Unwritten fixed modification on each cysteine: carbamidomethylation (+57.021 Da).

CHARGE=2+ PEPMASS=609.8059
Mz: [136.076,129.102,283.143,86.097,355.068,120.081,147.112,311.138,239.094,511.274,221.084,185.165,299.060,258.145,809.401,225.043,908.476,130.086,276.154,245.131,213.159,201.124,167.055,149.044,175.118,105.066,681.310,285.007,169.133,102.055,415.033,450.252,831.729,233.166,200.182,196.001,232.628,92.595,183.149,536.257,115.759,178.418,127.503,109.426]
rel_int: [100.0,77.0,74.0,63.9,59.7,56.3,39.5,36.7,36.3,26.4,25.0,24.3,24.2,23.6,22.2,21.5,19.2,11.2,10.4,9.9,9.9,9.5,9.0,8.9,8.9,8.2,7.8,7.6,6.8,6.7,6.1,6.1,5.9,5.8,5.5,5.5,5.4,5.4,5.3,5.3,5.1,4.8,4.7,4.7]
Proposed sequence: YFVKEFEEK [99%]
Modified residues: none
Formula: C59H83N11O17
Precursor mass error: +0.3 ppm
Matched intensity: 53%
Backbone bonds with an ion: 5 of 8
Protein match: Biogenesis of lysosome-related organelles complex 1 subunit 5 (BLOC1S5, Q8TDH9)
Neutral mass: 1217.597 Da
Order taken from the database: Y1-F2, E5-E7
Peak labels:
* 102.055 = Imm-E
* 120.081 = Imm-F
* 129.102 = y1-H2O
* 130.086 = y1-NH3
* 136.076 = Imm-Y
* 147.112 = y1
* 258.145 = y2-H2O
* 276.154 = y2
* 283.143 = a2
* 311.138 = b2
* 681.310 = y5
* 809.401 = y6
* 908.476 = y7

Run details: Sample origin: Homo sapiens. Sample conditions: material: cultured cells; fraction: HILIC fraction 12. Digestion: trypsin. Ion dissociation was performed by HCD.